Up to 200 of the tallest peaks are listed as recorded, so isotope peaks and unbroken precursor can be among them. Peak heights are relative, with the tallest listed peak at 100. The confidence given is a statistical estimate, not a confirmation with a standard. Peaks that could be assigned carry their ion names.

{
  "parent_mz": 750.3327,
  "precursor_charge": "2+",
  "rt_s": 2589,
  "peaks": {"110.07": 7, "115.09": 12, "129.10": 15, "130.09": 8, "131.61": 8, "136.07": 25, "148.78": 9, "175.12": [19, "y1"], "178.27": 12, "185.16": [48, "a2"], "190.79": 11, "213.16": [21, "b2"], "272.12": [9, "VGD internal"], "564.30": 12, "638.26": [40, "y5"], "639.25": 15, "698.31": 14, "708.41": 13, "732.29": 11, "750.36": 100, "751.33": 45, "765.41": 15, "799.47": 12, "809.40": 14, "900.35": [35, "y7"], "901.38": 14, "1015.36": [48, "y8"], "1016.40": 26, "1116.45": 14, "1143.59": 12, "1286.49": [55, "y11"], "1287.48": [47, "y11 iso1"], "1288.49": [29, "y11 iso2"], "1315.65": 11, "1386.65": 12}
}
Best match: LVGDVDFDSC[+57.0215]SER selected as M+1 [85%]
Mods: carbamidomethylation on C10
Monoisotopic mass: 1497.6406 Da
Explained intensity: 44%
Backbone bonds with an ion: 5 of 12
Observed mass: 1498.651 Da (M+1 peak)
Residues whose order the peaks leave open: L1-V2, G3-V5, F7-D8, S9-E12

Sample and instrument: Metaproteomic profiling of the symbiont-bearing trophosome of a methane-seep tubeworm, integrated with symbiont genome and holobiont transcriptome data, to study host-symbiont interdependence. Trophosome tissue from three individuals served as replicates; there are no experimental treatment groups. Sample conditions: organism: Paraescarpia echinospica with endosymbiont; material: trophosome; setting: deep-sea cold seep. Digestion: trypsin. The measurements were made on LTQ Orbitrap.